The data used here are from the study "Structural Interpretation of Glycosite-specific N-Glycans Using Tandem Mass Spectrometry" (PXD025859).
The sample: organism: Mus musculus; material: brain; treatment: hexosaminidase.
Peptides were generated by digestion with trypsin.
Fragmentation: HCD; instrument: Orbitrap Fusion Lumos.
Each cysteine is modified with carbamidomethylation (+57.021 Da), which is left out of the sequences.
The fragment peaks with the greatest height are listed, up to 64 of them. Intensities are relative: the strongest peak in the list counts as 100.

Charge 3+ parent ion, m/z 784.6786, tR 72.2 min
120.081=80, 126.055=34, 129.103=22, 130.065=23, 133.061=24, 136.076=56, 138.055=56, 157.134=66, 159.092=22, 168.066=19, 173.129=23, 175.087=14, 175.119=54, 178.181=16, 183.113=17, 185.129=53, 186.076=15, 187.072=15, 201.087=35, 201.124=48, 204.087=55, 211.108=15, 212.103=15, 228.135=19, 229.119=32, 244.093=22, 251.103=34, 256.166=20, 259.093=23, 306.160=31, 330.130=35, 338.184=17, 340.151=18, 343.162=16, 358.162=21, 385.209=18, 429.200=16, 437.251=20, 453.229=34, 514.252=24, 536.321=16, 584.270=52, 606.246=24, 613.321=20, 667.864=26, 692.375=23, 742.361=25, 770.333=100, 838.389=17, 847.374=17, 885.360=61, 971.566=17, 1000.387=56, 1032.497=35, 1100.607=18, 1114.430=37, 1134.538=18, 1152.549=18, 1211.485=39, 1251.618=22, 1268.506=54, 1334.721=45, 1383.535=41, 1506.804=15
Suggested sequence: ALAEEVEVQDGPNDDGEMFMR
Match confidence: almost certain
Other contenders: none
Formula: C97H150N26O38S2 | Calculated monoisotopic mass: 2351.0046 Da | Error: +4.0 ppm | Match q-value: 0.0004 | Protein match: Cytochrome c1, heme protein, mitochondrial (Cyc1, Q9D0M3) | Residues: 147-167 | Organism: Mus musculus | Precursor neutral mass: 2351.014 Da
Peaks accounted for:
mz,ion
770.333,y6
120.081,immonium F
157.134,a2
885.360,y7
1000.387,y8
175.119,y1
1268.506,y11
185.129,b2
584.270,y4
201.124,int(EV-CO)
1383.535,y12
1211.485,y10
1114.430,y9
201.087,int(AE)
330.130,int(AEE)
453.229,y3
229.119,int(EV)
306.160,y2
742.361,b7
606.246,y10++
514.252,b5
259.093,int(EE)
244.093,int(QD)
358.162,int(EEV)
256.166,b3
613.321,b6
228.135,int(VQ)
385.209,b4
340.151,int(EEV-H2O)
343.162,int(VQD)
429.200,int(AEEV)
212.103,int(PN)
187.072,int(GE)
211.108,int(EV-H2O)